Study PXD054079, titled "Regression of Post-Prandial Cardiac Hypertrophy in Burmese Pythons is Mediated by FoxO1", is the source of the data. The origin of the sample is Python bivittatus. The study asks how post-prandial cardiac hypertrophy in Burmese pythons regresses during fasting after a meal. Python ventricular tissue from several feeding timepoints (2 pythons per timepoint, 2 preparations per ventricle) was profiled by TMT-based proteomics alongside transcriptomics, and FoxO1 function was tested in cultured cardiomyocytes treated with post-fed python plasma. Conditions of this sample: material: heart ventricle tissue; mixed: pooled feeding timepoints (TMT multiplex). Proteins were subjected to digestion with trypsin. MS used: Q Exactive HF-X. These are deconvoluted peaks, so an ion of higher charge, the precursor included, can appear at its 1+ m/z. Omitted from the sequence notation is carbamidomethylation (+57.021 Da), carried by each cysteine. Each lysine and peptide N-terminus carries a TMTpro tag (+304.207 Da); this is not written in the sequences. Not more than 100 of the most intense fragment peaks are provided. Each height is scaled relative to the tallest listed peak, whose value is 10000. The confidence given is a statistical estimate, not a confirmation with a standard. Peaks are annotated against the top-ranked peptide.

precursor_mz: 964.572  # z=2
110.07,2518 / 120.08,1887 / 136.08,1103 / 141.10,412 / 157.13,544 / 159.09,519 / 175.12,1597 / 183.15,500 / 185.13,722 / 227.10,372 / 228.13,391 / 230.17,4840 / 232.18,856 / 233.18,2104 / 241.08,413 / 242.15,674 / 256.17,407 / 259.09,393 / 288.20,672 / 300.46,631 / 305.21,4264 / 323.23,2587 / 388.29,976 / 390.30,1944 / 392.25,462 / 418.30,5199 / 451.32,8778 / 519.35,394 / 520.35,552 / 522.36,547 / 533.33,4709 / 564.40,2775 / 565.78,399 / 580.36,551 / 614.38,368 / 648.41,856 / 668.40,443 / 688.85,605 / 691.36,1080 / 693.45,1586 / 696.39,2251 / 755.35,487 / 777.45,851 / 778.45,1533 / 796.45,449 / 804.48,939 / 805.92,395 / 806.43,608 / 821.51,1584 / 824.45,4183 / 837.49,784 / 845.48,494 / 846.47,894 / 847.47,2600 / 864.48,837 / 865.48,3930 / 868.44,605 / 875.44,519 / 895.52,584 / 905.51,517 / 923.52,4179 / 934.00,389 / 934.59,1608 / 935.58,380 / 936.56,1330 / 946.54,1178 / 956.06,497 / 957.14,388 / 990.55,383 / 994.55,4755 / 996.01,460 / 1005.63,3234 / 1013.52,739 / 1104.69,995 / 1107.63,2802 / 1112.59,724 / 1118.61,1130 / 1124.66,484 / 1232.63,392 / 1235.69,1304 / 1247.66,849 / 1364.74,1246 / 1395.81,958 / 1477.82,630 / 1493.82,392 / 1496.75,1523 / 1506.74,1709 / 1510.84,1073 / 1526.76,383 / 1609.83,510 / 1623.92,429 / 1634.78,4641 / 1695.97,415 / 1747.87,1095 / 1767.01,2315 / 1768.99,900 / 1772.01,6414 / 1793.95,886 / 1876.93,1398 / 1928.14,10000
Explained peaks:
y(1) +K 451.32
y(2) +L 564.40
y(3) +Q(deam) 693.45
y(4) +Q 821.51
y(5) +L 934.59
y(6) +A 1005.63
y(7) +V 1104.69
y(9) +YQ 1395.81
y(10) +D 1510.84
b(1) +L 418.30
b(2) +D 533.33
b(3) +Y 696.39
b(4) +Q 824.45
b(5) +V 923.52
b(6) +A 994.55
b(7) +L 1107.63
b(8) +Q 1235.69
b(9) +Q(deam) 1364.74
b(10) +L 1477.82
y(4)-NH3 804.48
y(10)-NH3 1493.82
b(4)-H2O 806.43
b(5)-H2O 905.51
a(1) 390.30
a(3) 668.40
a(4) 796.45
a(5) 895.52
precursor-NH3²⁺ 956.06
precursor 1928.14
imm Y 136.08
whole tag 305.21
Top candidate: LDYQVALQQ(deam)LK - confident
Modifications: deamidation on Q9
Monoisotopic mass: 1927.1276 Da
Share of listed intensity explained: 50%
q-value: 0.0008
Protein: ATP synthase subunit b (ATP5PB, A0A9F2KV11)
Residues whose order the peaks leave open: none